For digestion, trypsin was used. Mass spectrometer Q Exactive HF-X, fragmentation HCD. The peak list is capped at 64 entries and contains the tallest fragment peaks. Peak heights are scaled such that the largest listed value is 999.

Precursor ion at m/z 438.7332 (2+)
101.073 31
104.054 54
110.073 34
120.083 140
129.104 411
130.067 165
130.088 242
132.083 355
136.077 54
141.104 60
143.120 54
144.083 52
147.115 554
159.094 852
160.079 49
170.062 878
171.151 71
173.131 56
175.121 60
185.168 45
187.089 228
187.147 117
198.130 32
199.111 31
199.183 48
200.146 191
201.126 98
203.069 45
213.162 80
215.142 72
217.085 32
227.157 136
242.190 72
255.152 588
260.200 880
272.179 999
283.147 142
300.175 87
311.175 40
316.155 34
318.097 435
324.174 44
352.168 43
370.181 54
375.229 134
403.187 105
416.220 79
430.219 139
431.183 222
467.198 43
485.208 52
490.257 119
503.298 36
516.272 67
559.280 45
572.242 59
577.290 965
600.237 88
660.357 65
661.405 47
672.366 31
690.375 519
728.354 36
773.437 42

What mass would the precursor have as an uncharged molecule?
875.452 Da, the result of (m/z minus 1.00728) times 2.

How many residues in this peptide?
Peptide length = 7 residues.

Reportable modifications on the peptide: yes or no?
Negative.

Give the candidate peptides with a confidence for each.
WISDDIK - 0.99

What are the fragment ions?
147.12 -> y1+ +K | 260.20 -> y2+ +I | 375.23 -> y3+ +D | 490.26 -> y4+ +D | 577.29 -> y5+ +S | 690.38 -> y6+ +I | 300.18 -> b2+ +WI | 129.10 -> y1-H2O+ | 130.09 -> y1-NH3+ | 242.19 -> y2-H2O+ | 559.28 -> y5-H2O+ | 672.37 -> y6-H2O+ | 272.18 -> a2+ | 430.22 -> precursor-NH3++ | 173.13 -> internal-IS-CO | 201.13 -> internal-IS | 203.07 -> internal-SD | 316.16 -> internal-ISD | 318.10 -> internal-SDD | 431.18 -> internal-ISDD | 159.09 -> imm(W)

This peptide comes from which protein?
Phosphoribosylamine--glycine ligase (purD, A0AB35FZ96, Leuconostoc gelidum), residues 235 to 241 (not unique: other genes encoding it, 1).

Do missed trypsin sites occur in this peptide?
No.

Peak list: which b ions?
b2.

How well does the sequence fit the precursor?
The computed m/z is 438.7267; the error is therefore +14.8 ppm.